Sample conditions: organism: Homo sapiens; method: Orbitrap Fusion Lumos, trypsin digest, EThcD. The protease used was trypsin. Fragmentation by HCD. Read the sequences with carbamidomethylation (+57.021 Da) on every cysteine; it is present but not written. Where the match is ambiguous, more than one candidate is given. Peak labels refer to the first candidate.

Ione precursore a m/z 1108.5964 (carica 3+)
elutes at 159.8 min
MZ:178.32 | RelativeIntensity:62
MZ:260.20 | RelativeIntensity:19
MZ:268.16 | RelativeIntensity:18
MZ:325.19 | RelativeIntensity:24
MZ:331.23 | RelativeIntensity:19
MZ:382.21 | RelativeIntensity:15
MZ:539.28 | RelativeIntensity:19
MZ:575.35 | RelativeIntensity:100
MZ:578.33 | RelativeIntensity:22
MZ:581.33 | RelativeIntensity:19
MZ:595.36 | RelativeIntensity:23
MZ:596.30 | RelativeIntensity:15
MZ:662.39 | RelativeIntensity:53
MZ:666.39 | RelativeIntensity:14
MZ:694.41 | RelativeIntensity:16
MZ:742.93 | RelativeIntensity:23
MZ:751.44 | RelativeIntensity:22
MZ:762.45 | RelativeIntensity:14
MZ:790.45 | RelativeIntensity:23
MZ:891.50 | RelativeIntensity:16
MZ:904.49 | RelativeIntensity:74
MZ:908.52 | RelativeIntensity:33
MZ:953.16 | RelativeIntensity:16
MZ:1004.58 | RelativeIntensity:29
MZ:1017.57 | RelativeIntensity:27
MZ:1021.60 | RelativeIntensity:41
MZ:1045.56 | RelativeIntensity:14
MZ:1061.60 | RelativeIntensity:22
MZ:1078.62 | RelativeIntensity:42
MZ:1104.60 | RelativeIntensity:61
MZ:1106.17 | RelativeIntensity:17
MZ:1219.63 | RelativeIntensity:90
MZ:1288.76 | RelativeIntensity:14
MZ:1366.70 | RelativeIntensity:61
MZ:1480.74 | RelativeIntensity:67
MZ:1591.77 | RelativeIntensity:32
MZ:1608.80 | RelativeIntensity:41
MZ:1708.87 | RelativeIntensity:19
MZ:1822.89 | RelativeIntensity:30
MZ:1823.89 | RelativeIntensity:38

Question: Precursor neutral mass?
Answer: The expression (m/z − 1.00728) × 3 evaluates to 3322.767 Da.

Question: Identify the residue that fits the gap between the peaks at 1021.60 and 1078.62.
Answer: Difference 57.02, in line with glycine (G) (residue mass 57.02).

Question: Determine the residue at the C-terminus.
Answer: Residue: lysine (K).

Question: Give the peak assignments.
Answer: y2+ 260.20, PAV internal 268.16, b7-NH3++ 325.19, y3+ 331.23, GPLN internal 382.21, PLNVD internal 539.28, y5+ 575.35, b6-NH3+ 578.33, PAVALE internal 581.33, b6+ 595.36, y6+ 662.39, b7+ 666.39, b15-NH3++ 742.93, b15++ 751.44, b8-NH3+ 762.45, y7+ 790.45, b9-NH3+ 891.50, y8+ 904.49, b9+ 908.52, b10-NH3+ 1004.58, y9+ 1017.57, b10+ 1021.60, b11-NH3+ 1061.60, b11+ 1078.62, y10+ 1104.60, y11+ 1219.63, b13+ 1288.76, y12+ 1366.70, y13+ 1480.74, y14-NH3+ 1591.77, y14+ 1608.80, y16+ 1822.89, y16+ iso1 1823.89

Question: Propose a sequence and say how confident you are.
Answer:
#1 QAKPAVALELGPLNVDVQNFDSLNQSPFALK: high

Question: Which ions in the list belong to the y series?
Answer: y2, y3, y5, y6, y7, y8, y9, y10, y11, y12, y13, y14 and y16.

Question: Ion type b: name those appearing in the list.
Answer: b6, b7, b9, b10, b11, b13 and b15.

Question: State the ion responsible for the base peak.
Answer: m/z 575.35, ion y5+, the last 5 residues (PFALK), charge 1+.